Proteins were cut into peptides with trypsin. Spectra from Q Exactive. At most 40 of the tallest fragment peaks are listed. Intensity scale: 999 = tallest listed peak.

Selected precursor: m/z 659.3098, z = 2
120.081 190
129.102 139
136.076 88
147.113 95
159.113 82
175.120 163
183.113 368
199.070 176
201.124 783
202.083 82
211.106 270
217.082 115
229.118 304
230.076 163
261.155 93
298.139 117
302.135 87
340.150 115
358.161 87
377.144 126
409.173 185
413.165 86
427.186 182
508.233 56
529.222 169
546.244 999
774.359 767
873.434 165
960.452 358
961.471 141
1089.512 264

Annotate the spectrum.
175.12 y1 +R | 546.24 y4 +PNC(cam) | 774.36 y6 +DL | 873.43 y7 +V | 960.45 y8 +S | 1089.51 y9 +E | 229.12 b2 +EV | 358.16 b3 +E | 529.22 y4-NH3 | 211.11 b2-H2O | 340.15 b3-H2O | 427.19 b4-H2O | 201.12 a2 | 199.07 internal ES-H2O | 217.08 internal ES | 302.14 internal SVD

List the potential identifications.
EVESVDLPNC(cam)R (very strong, 99%)